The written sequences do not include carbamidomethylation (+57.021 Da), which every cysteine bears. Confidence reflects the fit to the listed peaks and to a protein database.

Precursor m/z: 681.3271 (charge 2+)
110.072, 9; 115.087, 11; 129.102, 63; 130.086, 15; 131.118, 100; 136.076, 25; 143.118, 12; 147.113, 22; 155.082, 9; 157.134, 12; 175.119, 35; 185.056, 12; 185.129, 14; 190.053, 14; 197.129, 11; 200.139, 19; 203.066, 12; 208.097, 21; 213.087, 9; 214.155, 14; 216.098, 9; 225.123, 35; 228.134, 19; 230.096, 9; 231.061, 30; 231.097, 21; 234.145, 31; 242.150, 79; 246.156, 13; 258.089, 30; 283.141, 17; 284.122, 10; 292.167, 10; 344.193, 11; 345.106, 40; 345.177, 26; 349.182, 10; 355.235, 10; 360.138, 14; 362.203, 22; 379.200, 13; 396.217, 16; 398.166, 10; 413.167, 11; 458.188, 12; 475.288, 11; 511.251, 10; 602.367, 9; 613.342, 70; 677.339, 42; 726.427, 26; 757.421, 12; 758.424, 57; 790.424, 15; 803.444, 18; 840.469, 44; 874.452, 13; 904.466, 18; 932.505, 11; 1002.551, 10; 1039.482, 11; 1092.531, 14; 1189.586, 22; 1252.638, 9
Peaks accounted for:
175.119,y1 +R
246.156,y2 +A
677.339,y6
790.424,y7 +I
904.466,y8 +N
231.061,b2 +DD
345.106,b3 +N
458.188,b4 +L
613.342,y6-CH4SO
726.427,y7-CH4SO
840.469,y8-CH4SO
203.066,a2
Hits:
1) DDNLNIGQM[Oxidation]VAR (0.99)
Mods: oxidation on M9 | Calculated mass: 1360.6405 Da | Explained intensity: 26% | Backbone bonds with an ion: 7 of 11 | Neutral mass: 1360.640 Da | Residues whose order the peaks leave open: G7-V10

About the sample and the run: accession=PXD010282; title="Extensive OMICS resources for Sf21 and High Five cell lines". The study covers Spodoptera frugiperda and Trichoplusia ni. Recorded for this sample: strain: Sf21; material: cells; extract: tryptic peptides, high pH reversed-phase prefractionated; method: MaxQuant Andromeda peak list, HCD FTMS. The peptides come from proteins digested with trypsin. Multiply charged fragments may be listed at their singly charged m/z, since the data were charge-deconvoluted.